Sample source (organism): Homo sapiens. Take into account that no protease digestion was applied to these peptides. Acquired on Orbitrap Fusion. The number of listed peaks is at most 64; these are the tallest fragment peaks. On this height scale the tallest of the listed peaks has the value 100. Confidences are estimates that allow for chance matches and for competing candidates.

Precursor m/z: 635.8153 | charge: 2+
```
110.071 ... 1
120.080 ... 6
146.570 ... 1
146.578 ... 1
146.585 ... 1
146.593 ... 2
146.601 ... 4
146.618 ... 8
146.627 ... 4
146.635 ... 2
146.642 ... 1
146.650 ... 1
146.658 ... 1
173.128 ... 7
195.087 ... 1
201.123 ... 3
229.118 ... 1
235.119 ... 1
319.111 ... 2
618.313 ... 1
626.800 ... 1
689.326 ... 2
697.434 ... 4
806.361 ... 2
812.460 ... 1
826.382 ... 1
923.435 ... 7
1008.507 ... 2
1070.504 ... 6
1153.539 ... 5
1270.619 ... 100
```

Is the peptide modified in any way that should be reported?
No, none to report.

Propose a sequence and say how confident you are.
SLFPHHGTFEV
P(correct): 99%

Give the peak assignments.
m/z 110.071: imm. H
m/z 120.080: imm. F
m/z 173.128: a2
m/z 201.123: b2
m/z 229.118: y2-H2O
m/z 689.326: y6
m/z 826.382: y7
m/z 923.435: y8
m/z 1070.504: y9
m/z 1153.539: b10
m/z 1270.619: parent

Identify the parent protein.
Mediator of RNA polymerase II transcription subunit 17 (MED17, Q9NVC6), residues 214 to 224.

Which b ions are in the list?
b2 and b10.

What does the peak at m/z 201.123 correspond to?
The ion at m/z 201.123 is b2, corresponding to the first 2 residues (SL), charge 1+.